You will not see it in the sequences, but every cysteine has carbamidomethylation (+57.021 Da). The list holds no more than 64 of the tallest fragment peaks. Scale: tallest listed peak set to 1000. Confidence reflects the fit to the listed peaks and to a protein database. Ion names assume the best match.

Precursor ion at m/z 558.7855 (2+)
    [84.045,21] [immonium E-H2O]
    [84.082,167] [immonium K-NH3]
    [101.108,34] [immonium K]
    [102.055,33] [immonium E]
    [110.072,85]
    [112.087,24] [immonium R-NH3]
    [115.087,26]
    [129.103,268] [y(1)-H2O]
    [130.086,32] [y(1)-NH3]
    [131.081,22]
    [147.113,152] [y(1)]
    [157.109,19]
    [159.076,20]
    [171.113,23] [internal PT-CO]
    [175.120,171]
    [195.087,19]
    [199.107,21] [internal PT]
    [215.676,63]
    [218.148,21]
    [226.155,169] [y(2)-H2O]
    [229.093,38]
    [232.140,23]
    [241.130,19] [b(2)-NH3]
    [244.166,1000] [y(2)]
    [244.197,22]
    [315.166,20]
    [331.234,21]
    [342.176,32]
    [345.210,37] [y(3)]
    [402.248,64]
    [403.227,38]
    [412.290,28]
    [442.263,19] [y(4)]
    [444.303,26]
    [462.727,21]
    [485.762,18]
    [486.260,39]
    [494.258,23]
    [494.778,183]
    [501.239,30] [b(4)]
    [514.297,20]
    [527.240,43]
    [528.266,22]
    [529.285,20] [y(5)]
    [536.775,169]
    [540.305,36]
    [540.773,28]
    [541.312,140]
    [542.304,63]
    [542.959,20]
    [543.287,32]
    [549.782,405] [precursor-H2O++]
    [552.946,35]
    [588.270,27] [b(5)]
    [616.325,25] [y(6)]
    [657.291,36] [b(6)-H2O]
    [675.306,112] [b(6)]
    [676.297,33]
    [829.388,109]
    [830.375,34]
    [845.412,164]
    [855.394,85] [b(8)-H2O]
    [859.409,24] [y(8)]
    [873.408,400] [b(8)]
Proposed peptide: TRNESSPTPK
Posterior probability: 0.99
Modifications: none | Chemical formula: C45H77N15O18 | Calculated mass: 1115.5571 Da | Intensity explained: 62% | Bonds covered: 7 of 9 | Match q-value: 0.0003 | Protein: Uncharacterized protein (Esi_0097_0002, D7G995) | Position in protein: 237-246 | Organism: Ectocarpus siliculosus

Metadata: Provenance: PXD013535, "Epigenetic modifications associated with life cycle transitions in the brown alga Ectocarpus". The sample comes from Ectocarpus siliculosus. Recorded for this sample: strain: Ec32; material: histones from isolated nuclei; extract: acid-extracted histones, SDS-PAGE gel band, protease digest. Proteins were subjected to digestion with trypsin. For these measurements the instrument was Q Exactive HF-X and fragmentation was done by HCD.